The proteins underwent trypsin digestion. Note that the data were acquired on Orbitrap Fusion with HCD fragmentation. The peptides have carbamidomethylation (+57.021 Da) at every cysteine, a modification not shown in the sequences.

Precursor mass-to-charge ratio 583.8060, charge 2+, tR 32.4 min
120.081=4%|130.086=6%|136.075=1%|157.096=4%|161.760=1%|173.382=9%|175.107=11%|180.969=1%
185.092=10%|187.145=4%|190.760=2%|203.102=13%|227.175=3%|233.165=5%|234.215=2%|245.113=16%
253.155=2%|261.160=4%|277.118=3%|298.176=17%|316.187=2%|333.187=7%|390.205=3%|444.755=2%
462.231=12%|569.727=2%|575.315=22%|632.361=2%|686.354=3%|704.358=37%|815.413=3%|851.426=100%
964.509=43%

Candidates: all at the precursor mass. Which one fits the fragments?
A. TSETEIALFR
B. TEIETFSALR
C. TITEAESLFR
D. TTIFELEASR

D, namely TTIFELEASR. Series b and y, matched ions: 0 for A, 0 for B, 2 for C and 8 for D.

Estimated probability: 0.99
Peaks accounted for: 851.43 is y7, 964.51 is y8, 704.36 is y6, 575.32 is y5, 298.18 is b3-H2O, 203.10 is b2, 462.23 is y4, 175.11 is a2, 185.09 is b2-H2O, 333.19 is y3, 233.17 is int IF-CO, 120.08 is imm(F), 261.16 is int IF, 277.12 is int FE, 390.21 is int IFE, 316.19 is b3